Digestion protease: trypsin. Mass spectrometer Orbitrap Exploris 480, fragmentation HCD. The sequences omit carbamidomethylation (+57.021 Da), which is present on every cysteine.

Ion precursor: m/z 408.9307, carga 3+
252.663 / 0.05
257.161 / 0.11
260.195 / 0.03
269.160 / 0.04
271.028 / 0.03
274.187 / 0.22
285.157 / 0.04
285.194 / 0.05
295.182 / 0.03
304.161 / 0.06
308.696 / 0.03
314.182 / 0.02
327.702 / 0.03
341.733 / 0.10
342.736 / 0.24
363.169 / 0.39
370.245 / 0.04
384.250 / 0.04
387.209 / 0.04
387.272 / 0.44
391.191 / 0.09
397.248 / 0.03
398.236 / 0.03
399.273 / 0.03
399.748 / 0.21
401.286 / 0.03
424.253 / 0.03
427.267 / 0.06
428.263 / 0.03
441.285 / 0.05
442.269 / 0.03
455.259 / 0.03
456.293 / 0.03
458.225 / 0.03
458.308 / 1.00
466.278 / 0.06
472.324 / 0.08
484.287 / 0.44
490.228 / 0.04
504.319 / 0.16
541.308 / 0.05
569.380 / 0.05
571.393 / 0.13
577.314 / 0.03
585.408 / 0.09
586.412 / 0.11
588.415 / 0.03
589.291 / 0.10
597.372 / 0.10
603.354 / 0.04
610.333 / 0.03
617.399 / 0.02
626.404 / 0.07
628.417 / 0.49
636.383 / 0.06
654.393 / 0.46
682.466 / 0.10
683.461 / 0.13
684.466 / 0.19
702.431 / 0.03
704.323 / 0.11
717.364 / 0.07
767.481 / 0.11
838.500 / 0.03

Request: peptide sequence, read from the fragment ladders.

The 3+ precursor ion, m/z 408.9307, has neutral mass 1223.770 Da.

For the y series, read from the C-terminus and start from water plus a proton (19.018):
y2 274.187: +255.169 = a gap that may be R + V (this step gives no order)
y3 387.272: +113.085 = L/I
y4 458.308: +71.036 = A
y5 571.393: +113.085 = L/I
y6 628.417: +57.024 = G
Step from the final y ion to the whole peptide (MH+): 596.36 = residues left unassigned

b series, N-terminal residue first, counted from a proton (1.007):
b(n) 257.161: +256.154 = a gap that may be K + Q (this step gives no order)
b(n) 314.182: +57.021 = G
b(n) 427.267: +113.085 = L/I
b(n) 484.287: +57.020 = G
b(n) 597.372: +113.085 = L/I
b(n) 654.393: +57.021 = G
b(n) 767.481: +113.088 = L/I

Result: [gap 256.154]GLGLGLAL[gap 255.169], incomplete where a mass is shown. Leu and Ile weigh the same, so both are written L.

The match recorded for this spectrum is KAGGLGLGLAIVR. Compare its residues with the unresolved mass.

The gap of 256.154 is KAG, calculated 256.154.
The gap of 255.169 is VR, calculated 255.170.
Peptide mass: 1223.771 Da (calculated).

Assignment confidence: 0.99
Marked peaks: 458.308 y4; 628.417 y6; 654.393 b8; 387.272 y3; 484.287 b6; 274.187 y2; 571.393 y5; 257.161 b3; 767.481 b9; 597.372 b7; 466.278 b6-H2O; 636.383 b8-H2O; 427.267 b5; 441.285 y4-NH3; 569.380 a7; 370.245 y3-NH3; 285.157 GGLG internal; 327.702 b8 2+; 456.293 a6; 399.273 a5; 314.182 b4